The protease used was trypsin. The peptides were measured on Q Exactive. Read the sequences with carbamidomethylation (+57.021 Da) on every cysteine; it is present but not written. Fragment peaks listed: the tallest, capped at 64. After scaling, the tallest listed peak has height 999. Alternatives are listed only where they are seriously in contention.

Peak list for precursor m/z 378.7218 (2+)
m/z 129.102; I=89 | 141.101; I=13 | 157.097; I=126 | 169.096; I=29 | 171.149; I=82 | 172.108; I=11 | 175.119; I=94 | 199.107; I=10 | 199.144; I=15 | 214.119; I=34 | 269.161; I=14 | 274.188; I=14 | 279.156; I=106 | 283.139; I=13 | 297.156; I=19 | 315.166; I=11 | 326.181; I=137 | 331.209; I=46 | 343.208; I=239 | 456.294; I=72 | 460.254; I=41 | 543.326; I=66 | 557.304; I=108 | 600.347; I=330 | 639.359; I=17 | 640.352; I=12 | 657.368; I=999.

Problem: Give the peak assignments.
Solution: {"y1": 175.12, "y3": 343.21, "y4": 456.29, "y5": 543.33, "y6": 600.35, "y7": 657.37, "b2": 157.10, "b3": 214.12, "y3-17": 326.18, "y7-18": 639.36, "b4-18": 283.14, "a2": 129.10, "internal PA-28": 141.10, "internal PA": 169.10, "internal GGSL": 315.17}

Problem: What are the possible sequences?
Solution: {"VGGSLPAR": "very high"}

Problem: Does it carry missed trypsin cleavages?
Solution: No.

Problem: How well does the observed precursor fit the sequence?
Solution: With a calculated m/z of 378.7218, the error comes to +0.1 ppm.

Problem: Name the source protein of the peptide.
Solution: Basement membrane-specific heparan sulfate proteoglycan core protein (HSPG2, A0A8C0RAX9), residues 3286 to 3293 (other genes whose proteins hold it: 1).

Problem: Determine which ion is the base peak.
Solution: For m/z 657.368, the assignment is y7: the last 7 residues (GGSLPAR), charge 1+.